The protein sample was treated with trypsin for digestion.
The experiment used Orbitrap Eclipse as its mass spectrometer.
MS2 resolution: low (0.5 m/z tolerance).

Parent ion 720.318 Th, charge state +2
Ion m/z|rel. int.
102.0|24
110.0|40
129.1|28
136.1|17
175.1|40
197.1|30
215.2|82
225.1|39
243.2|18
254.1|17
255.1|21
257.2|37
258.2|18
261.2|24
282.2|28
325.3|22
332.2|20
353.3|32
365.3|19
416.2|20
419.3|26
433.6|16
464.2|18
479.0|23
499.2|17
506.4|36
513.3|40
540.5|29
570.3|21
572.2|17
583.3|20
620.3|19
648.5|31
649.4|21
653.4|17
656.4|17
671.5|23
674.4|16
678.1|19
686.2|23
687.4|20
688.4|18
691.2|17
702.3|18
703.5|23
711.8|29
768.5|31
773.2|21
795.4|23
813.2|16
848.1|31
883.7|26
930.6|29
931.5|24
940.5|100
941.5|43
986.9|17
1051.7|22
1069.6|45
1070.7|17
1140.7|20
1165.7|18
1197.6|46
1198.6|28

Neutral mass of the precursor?
Neutral mass: 1438.621 Da; formula: (m/z − 1.00728) × 2.

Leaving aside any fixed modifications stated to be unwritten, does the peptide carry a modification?
None to report.

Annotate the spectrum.
261.2 y3+ +GGK; 332.2 y4+ +A; 419.3 y5+ +S; 506.4 y6+ +S; 653.4 y7+ +F; 768.5 y8+ +D; 940.5 y10+ +GD; 1069.6 y11+ +E; 1140.7 y12+ +A; 1197.6 y13+ +G; 243.2 b2+ +EL; 282.2 b3-H2O+; 353.3 b4-H2O+; 215.2 a2+; 941.5 y10+ iso1; 1070.7 y11+ iso1; 1198.6 y13+ iso1

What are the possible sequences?
ELGAEGDDFSSAGGK (prob. 99%)

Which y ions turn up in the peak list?
y3, y4, y5, y6, y7, y8, y10, y11, y12 and y13.

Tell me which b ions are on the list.
b2.

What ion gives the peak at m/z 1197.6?
mz=1197.6; ion=y13+; description=the last 13 residues (GAEGDDFSSAGGK), charge 1+